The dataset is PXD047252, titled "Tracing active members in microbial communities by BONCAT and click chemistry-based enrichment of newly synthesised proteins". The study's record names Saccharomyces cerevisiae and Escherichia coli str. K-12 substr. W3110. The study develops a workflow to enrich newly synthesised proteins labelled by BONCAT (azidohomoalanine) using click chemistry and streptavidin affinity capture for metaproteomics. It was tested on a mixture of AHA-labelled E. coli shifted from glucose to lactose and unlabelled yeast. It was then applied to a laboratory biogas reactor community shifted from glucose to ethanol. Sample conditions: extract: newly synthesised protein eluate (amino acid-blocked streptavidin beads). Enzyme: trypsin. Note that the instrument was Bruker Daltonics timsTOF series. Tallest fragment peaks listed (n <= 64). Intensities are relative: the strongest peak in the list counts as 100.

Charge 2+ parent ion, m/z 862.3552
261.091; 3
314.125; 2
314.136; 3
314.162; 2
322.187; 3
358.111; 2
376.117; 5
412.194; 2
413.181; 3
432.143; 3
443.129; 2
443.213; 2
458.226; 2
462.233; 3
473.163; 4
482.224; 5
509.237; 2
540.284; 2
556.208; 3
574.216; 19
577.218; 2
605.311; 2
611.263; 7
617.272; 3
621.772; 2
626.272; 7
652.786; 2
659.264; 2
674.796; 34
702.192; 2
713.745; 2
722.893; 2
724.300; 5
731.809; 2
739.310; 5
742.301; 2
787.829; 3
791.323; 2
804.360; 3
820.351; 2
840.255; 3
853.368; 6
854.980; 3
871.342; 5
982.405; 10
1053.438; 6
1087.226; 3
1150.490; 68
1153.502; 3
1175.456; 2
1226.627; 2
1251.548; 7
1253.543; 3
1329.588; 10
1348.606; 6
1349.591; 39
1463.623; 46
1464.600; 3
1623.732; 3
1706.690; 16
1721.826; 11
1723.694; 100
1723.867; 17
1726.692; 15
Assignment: MEDPTPAENQEC[Carbamidomethyl]FR - confident
Mods: carbamidomethylation on C12 | Formula: C70H106N20O27S2 | Calculated mass: 1722.6978 Da | Precursor error: -1.1 ppm | Explained intensity: 67% | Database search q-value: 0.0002 | Measured neutral mass: 1722.696 Da | Cleavage: one end was not made by the enzyme
Assignments:
* 261.09 = b2
* 314.14 = int(DPT)
* 322.19 = y2
* 358.11 = b3-H2O
* 376.12 = b3
* 473.16 = b4
* 482.22 = y3
* 556.21 = b5-H2O
* 574.22 = b5
* 611.26 = y4
* 617.27 = y10-H2O²⁺
* 626.27 = y10²⁺
* 674.80 = y11²⁺
* 724.30 = b7-H2O
* 739.31 = y5
* 742.30 = b7
* 787.83 = y13-H2O²⁺
* 853.37 = y6
* 871.34 = b8
* 982.41 = y7
* 1053.44 = y8
* 1150.49 = y9
* 1251.55 = y10
* 1348.61 = y11
* 1463.62 = y12
* 1723.69 = parent